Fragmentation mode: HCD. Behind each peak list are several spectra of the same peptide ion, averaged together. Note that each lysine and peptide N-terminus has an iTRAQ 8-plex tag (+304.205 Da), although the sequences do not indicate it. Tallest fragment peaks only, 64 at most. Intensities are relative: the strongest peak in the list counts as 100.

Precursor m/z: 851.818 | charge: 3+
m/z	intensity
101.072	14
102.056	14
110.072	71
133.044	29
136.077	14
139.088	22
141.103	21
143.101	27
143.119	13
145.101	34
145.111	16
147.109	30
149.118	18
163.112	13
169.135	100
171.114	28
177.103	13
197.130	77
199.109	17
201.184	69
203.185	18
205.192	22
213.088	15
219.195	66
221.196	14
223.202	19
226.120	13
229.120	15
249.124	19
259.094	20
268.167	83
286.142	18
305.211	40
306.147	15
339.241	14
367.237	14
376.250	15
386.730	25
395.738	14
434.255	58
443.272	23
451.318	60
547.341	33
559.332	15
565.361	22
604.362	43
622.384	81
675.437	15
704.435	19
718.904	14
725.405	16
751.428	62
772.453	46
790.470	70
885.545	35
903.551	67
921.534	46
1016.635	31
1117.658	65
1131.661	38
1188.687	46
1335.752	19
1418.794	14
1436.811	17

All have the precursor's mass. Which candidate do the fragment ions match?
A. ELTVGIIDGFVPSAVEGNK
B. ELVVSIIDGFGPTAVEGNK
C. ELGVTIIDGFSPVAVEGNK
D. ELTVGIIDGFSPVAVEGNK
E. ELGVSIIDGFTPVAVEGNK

E
b and y ions matched to peaks: 7 for A, 7 for B, 11 for C, 10 for D and 17 for E.

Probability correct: 0.99
Ions assigned:
int(PV-CO): 169.135
int(PVA): 268.167
y3: 622.384
int(PV): 197.130
b5: 790.470
b6: 903.551
y8: 1117.658
y4: 751.428
y1: 451.318
b1: 434.255
b9: 1188.687
y6: 921.534
b5-H2O: 772.453
b3: 604.362
whole tag: 305.211
b8: 1131.661
b6-H2O: 885.545
b2: 547.341
b7: 1016.635
int(LG): 171.114
y2: 565.361
b10: 1335.752
int(FT): 249.124
int(IDG): 286.142
b11: 1436.811
int(TP): 199.109
y8(2+): 559.332
int(GFT): 306.147
int(ID): 229.120
int(PVAV): 367.237
E immonium: 102.056
b11-H2O: 1418.794
int(LG-CO): 143.119